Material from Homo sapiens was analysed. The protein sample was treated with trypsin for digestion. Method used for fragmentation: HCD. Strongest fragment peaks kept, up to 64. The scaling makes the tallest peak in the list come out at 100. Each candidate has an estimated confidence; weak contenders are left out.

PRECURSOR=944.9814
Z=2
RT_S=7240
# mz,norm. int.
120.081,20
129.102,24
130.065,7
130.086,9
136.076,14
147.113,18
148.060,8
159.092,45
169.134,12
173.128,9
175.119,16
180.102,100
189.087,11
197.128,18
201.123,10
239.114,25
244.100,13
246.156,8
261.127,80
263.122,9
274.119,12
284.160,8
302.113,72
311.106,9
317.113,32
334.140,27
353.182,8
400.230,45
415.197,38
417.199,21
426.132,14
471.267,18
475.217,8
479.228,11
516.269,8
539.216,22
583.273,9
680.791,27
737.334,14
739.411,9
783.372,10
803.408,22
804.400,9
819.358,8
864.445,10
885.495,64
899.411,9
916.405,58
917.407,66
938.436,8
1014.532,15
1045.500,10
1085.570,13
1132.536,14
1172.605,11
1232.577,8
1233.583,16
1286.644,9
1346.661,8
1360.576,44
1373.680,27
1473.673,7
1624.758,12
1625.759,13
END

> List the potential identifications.
TSLDVSNSAEPGFLAPGAR 90%

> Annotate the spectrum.
120.081 [immonium F] | 175.119 [y1] | 189.087 [b2] | 246.156 [y2] | 284.160 [b3-H2O] | 400.230 [y4] | 417.199 [b4] | 471.267 [y5] | 516.269 [b5] | 885.495 [y9] | 1014.532 [y10] | 1085.570 [y11] | 1172.605 [y12] | 1286.644 [y13] | 1373.680 [y14]

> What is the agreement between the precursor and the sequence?
The theoretical m/z is 944.9736, which gives an error of +8.2 ppm.

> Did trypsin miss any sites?
None were missed.